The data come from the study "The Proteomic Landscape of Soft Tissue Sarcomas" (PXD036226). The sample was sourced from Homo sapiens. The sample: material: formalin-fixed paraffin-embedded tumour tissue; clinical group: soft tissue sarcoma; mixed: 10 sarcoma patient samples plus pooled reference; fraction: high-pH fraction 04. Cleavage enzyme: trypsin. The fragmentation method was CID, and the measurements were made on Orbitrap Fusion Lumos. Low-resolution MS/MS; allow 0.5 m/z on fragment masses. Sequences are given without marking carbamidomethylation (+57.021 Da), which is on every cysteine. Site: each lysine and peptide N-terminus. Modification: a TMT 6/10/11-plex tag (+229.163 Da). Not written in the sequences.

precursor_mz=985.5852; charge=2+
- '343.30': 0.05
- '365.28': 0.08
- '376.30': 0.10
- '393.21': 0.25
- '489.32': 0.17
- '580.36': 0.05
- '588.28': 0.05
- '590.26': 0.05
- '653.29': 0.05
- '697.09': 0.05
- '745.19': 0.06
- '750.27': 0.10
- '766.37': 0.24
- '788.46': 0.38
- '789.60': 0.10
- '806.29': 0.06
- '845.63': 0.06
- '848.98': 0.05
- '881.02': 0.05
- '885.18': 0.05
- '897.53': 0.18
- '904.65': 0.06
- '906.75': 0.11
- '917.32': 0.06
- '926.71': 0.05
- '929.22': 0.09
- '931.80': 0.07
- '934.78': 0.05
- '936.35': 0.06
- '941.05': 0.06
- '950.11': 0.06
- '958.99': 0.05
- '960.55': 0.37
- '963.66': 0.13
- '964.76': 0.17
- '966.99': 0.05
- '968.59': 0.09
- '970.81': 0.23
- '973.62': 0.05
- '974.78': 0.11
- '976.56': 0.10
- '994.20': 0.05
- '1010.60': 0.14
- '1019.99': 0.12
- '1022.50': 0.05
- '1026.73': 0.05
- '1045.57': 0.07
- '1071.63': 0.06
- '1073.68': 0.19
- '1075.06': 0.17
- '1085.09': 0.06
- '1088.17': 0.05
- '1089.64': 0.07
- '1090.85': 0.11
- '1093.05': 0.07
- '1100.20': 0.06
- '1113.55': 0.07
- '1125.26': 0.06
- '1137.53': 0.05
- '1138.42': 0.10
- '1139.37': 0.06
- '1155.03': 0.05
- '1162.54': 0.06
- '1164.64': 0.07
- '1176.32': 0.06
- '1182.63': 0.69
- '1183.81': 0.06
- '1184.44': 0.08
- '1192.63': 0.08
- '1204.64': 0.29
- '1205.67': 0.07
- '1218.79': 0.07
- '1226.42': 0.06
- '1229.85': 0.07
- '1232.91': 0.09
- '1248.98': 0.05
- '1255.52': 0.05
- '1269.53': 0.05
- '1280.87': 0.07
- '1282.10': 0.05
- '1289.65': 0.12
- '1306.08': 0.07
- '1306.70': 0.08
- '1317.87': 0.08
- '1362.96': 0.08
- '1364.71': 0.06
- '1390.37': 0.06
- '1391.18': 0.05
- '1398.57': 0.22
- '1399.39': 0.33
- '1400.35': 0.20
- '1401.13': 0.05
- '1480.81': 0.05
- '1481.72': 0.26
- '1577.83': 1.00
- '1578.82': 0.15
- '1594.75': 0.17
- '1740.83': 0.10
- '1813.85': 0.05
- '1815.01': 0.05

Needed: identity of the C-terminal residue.
K = lysine.

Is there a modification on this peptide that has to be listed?
No modifications to list.

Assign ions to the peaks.
y1+ +K = 376.30, y2+ +L = 489.32, y3+ +V = 588.28, y5+ +SL = 788.46, y7+ +GD = 960.55, y8+ +L = 1073.68, y9+ +M = 1204.64, y10+ +L = 1317.87, y11+ +Y = 1480.81, y12+ +P = 1577.83, b1+ +Y = 393.21, b3+ +PY = 653.29, b4+ +L = 766.37, b5+ +M = 897.53, b6+ +L = 1010.60, b8+ +GD = 1182.63, b9+ +S = 1269.53, b11+ +LV = 1481.72, b12+ +L = 1594.75, b8-H2O+ = 1164.64, b10-H2O+ = 1364.71, a1+ = 365.28, precursor-H2O++ = 976.56, b8+ iso1 = 1183.81, y9+ iso1 = 1205.67, y12+ iso1 = 1578.82

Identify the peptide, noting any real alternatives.
* YPYLMLGDSLVLK (0.99)

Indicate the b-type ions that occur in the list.
b1, b3, b4, b5, b6, b8, b9, b11 and b12.

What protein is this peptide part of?
Protein O-glucosyltransferase 3 (POGLUT3, Q7Z4H8), residues 382 to 394.